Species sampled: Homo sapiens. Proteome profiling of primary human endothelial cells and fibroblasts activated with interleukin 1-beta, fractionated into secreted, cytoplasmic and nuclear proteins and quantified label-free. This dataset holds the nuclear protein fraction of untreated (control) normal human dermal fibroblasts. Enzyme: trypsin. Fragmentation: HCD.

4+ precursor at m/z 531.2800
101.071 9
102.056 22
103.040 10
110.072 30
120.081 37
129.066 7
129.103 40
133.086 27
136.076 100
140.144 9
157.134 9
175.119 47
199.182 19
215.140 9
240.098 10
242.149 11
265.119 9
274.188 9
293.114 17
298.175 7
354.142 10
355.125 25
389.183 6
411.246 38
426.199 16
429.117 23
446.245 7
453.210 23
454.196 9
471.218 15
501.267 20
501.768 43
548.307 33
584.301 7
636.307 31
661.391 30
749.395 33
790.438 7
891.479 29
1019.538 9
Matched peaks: 175.119 [y1 +R], 274.188 [y2 +V], 411.246 [y3 +H], 548.307 [y4 +H], 661.391 [y5 +L], 790.438 [y6 +E], 891.479 [y7 +T], 446.245 [y7++], 1019.538 [y8 +Q], 471.218 [b4], 584.301 [b5 +I], 501.267 [y8-H2O++], 240.098 [b2-NH3], 354.142 [b3-H2O], 355.125 [b3-NH3], 453.210 [b4-H2O], 454.196 [b4-NH3], 101.071 [a1], 242.149 [internal-IQ], 265.119 [internal-YE-CO], 293.114 [internal-YE], 102.056 [imm E], 110.072 [imm H], 136.076 [imm Y], 501.768 [y8-H2O++ iso1]
First choice: QQDVIYELIQTELHHVR as its M+1 isotope
Probability correct: 70%
Alternatives: QQDVIYELIQ[Deamidated]TELHHVR [20%]
The 1 Da shift has two readings: isotope or deamidation.
Species: Homo sapiens | Neutral mass: 2121.091 Da (M+1 peak)